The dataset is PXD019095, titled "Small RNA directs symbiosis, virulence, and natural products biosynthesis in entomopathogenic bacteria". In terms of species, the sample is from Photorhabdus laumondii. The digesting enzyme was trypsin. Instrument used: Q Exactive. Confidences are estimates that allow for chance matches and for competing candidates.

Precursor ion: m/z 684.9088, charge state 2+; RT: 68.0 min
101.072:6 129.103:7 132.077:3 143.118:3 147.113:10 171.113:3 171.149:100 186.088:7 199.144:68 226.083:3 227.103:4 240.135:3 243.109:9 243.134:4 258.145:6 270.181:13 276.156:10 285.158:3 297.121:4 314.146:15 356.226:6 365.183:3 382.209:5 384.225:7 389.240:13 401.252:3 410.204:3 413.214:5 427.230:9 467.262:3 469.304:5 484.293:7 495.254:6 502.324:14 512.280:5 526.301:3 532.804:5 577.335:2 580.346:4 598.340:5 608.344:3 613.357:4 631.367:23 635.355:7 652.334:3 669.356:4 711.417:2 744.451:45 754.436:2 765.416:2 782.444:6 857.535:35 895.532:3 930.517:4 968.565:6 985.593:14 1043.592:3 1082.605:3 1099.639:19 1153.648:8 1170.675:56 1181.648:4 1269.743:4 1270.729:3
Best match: VVANQIIELLEK
Certainty: 99%
Mods: none; Precursor mass error: +0.5 ppm; Protein match: Shikimate kinase 1 (aroK, Q7NA55); Protein positions: 161-172; Taxon: Photorhabdus laumondii; Precursor neutral mass: 1367.803 Da; Order not fixed by the main ion series: none
Explained peaks:
101.072 6 imm(Q)
129.103 7 y(1)-H2O
132.077 3 ?
143.118 3 internal VA-CO
147.113 10 y(1)
171.113 3 internal VA
171.149 100 a(2)
186.088 7 internal AN
199.144 68 b(2)
226.083 3 ?
227.103 4 ?
240.135 3 ?
243.109 9 internal NQ
243.134 4 internal IE
258.145 6 y(2)-H2O
270.181 13 b(3)
276.156 10 y(2)
285.158 3 internal VAN
297.121 4 ?
314.146 15 internal ANQ
356.226 6 a(4)
365.183 3 ?
382.209 5 ?
384.225 7 b(4)
389.240 13 y(3)
401.252 3 ?
410.204 3 ?
413.214 5 internal VANQ
427.230 9 internal ANQI
467.262 3 ?
469.304 5 internal IIEL
484.293 7 y(8)-H2O²⁺
495.254 6 b(5)-NH3
502.324 14 y(4)
512.280 5 b(5)
526.301 3 ?
532.804 5 ?
577.335 2 ?
580.346 4 ?
598.340 5 ?
608.344 3 b(6)-NH3
613.357 4 y(5)-H2O
631.367 23 y(5)
635.355 7 ?
652.334 3 ?
669.356 4 ?
711.417 2 ?
744.451 45 y(6)
754.436 2 ?
765.416 2 ?
782.444 6 ?
857.535 35 y(7)
895.532 3 ?
930.517 4 ?
968.565 6 y(8)-NH3
985.593 14 y(8)
1043.592 3 ?
1082.605 3 y(9)-NH3
1099.639 19 y(9)
1153.648 8 y(10)-NH3
1170.675 56 y(10)
1181.648 4 ?
1269.743 4 y(11)
1270.729 3 y(11)+i